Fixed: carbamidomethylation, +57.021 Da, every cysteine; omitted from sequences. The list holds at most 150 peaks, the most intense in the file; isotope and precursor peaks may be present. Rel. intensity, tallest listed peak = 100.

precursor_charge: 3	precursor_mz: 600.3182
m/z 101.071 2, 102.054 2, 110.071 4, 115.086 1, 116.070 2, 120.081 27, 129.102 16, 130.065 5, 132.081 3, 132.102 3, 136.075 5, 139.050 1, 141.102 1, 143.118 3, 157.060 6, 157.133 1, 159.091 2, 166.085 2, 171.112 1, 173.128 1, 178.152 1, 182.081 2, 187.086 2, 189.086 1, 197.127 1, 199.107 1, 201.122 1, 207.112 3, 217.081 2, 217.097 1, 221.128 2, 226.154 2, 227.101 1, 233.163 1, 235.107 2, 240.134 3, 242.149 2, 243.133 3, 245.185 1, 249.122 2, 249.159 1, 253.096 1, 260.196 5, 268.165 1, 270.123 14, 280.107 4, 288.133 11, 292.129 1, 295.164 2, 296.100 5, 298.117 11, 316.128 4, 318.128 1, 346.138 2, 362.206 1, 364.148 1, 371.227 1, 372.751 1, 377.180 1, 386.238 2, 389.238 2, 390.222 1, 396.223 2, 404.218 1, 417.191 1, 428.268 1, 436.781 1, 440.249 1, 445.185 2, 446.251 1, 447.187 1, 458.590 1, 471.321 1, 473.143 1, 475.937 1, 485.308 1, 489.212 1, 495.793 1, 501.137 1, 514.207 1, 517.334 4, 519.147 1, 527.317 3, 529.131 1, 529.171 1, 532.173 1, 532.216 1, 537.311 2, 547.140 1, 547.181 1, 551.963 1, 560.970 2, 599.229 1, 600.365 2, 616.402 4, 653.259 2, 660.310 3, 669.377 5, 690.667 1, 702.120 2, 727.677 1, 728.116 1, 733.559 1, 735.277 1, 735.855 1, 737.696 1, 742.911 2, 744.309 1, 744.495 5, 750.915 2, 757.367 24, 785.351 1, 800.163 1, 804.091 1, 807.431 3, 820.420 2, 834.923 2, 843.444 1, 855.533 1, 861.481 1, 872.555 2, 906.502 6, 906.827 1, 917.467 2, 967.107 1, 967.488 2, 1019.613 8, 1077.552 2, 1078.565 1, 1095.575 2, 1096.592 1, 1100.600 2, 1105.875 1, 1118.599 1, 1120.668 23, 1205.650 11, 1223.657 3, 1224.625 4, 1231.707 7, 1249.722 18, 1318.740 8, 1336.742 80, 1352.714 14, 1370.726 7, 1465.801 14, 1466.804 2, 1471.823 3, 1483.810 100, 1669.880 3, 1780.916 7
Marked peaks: 101.071 (immonium Q); 102.054 (a1); 120.081 (immonium F); 132.102 (y1); 159.091 (immonium W); 189.086 (internal-SE-CO); 207.112 (internal-FS-CO); 217.081 (internal-SE); 217.097 (internal-FS-H2O); 221.128 (internal-TF-CO); 235.107 (internal-FS); 249.122 (internal-TF); 260.196 (y2); 288.133 (a2); 298.117 (b2-H2O); 316.128 (b2); 318.128 (internal-SET); 346.138 (internal-FSE-H2O); 364.148 (internal-FSE); 371.227 (y3-H2O); 372.751 (y6++); 377.180 (internal-TFQ); 386.238 (internal-KEK); 389.238 (y3); 428.268 (y7-NH3++); 436.781 (y7++); 445.185 (b3-H2O); 446.251 (y11+++); 485.308 (internal-KVKE); 517.334 (y4); 532.216 (b4-H2O); 616.402 (y5); 744.495 (y6); 855.533 (y7-NH3); 872.555 (y7); 1019.613 (y8); 1120.668 (y9); 1231.707 (y10-H2O); 1318.740 (y11-H2O); 1336.742 (y11); 1465.801 (y12-H2O); 1466.804 (y12-H2O isotope); 1483.810 (y12); 1669.880 (y13)
Putative IDs: {"EWFSETFQKVKEKL": "confident, 99%"}
Monoisotopic mass: 1797.9301 Da; Mass error: +1.5 ppm; Matched intensity: 56%; Cleavages seen: 12 of 13; Source protein: Apolipoprotein C-I (APOC1, P02654); Position in protein: 66-79

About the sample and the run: Conditions of this sample: organism: Homo sapiens infected with Mycobacterium bovis BCG; strain: THP-1; material: macrophage-like cells (PMA-differentiated); treatment: infection with BCG-GFP; extract: HLA class I-bound peptides (W6/32 immunoprecipitation); fraction: pooled even HPLC fractions. No digest: the peptides were measured without adding a protease. MS instrument: Orbitrap Fusion Lumos.